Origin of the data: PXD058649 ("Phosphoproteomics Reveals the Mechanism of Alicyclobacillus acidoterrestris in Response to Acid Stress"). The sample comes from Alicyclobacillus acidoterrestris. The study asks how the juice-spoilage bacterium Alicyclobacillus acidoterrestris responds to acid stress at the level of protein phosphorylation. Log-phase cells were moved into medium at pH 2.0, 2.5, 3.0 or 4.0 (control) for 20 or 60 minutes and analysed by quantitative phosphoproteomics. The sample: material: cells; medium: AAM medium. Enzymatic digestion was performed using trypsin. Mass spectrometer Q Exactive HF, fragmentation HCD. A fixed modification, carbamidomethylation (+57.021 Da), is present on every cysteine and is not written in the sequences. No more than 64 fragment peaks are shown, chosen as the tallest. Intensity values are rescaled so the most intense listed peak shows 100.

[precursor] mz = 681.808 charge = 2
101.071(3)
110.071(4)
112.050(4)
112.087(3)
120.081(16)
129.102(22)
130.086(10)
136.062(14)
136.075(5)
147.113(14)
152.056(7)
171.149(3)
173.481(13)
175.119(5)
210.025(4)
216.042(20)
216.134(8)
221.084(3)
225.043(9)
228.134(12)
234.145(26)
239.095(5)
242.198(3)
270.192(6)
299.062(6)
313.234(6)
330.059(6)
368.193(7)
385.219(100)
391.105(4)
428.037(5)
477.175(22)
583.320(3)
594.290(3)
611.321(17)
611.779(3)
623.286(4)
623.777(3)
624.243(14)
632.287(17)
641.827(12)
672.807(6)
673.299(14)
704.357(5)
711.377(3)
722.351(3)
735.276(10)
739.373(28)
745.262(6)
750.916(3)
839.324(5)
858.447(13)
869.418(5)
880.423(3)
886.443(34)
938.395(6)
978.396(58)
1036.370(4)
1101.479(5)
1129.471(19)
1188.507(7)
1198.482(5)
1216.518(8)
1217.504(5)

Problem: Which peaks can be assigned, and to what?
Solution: 385.22 b3; 978.40 y7; 886.44 b7; 739.37 b6; 234.15 y2; 129.10 y1-H2O; 477.18 y3; 216.04 Imm-Y(ph); 1129.47 b8; 120.08 Imm-F; 147.11 y1; 673.30 precursor-NH3++; 624.24 y4; 858.45 a7; 130.09 y1-NH3; 735.28 y5-NH3; 216.13 y2-H2O; 1188.51 y9-H2O; 368.19 b3-NH3; 270.19 b2; 672.81 precursor-H2O++; 745.26 int. PEQFY(ph); 136.08 Imm-Y; 1198.48 b9-H2O; 1101.48 a8; 869.42 b7-NH3; 391.11 int. FY(ph); 594.29 b5-NH3; 722.35 b6-NH3; 711.38 a6; 242.20 a2; 112.09 Imm-R-NH3; 101.07 Imm-Q

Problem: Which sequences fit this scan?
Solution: RIDPEQFY(ph)SK
Probability correct: 99%

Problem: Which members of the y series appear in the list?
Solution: y1, y2, y3, y4 and y7.

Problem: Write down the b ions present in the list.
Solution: b2, b3, b6, b7 and b8.

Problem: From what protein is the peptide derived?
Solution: Dihydroorotase (pyrC, T0CGD1), residues 387 to 396.

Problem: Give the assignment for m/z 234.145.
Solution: Peak at m/z 234.145, assigned y2: the last 2 residues (SK), charge 1+.